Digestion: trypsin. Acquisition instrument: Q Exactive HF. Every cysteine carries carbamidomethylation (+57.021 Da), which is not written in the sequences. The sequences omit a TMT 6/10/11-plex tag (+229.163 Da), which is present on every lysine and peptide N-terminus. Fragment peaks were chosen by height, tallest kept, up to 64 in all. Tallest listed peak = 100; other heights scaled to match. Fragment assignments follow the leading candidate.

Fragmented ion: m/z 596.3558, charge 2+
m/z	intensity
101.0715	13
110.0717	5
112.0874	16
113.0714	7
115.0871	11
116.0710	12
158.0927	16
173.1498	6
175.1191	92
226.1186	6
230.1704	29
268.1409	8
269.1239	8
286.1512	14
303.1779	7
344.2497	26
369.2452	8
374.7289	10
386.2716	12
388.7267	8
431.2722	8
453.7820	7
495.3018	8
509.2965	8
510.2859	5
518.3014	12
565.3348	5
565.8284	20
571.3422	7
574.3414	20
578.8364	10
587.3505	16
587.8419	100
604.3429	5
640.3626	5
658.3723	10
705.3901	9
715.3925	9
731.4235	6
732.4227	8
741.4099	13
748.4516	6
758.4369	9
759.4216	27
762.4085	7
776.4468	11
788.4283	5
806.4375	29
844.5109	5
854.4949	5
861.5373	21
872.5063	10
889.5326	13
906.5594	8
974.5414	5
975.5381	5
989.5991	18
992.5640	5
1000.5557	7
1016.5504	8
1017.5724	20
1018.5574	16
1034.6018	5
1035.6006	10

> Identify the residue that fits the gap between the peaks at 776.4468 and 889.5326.
Spacing 113.0858 -> leucine or isoleucine (L/I), residue mass 113.0841.

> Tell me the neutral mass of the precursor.
The expression (m/z − 1.00728) × 2 evaluates to 1190.697 Da.

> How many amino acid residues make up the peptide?
Its length is 8 residues.

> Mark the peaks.
y1+ +R 175.1191 | y2+ +Q 303.1779 | y5+ +STL 604.3429 | y6+ +T 705.3901 | y7+ +T 806.4375 | b1+ +R 386.2716 | b5+ 776.4468 | b5++ 388.7267 | b6+ +L 889.5326 | b7++ +Q 509.2965 | y1-NH3+ 158.0927 | y2-NH3+ 286.1512 | y7-H2O+ 788.4283 | b3-NH3+ 571.3422 | b4-NH3+ 658.3723 | b5-H2O+ 758.4369 | b5-NH3+ 759.4216 | b6-NH3+ 872.5063 | b7-NH3+ 1000.5557 | a5+ 748.4516 | a6+ 861.5373 | precursor-H2O++ 587.3505 | precursor-NH3++ 587.8419 | imm Q 101.0715 | imm R-NH3 112.0874 | whole tag 230.1704

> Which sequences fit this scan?
RTTSTLQR
Chance of being right: 99%

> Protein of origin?
Myomesin-1 (Myom1, Q62234), residues 206 to 213.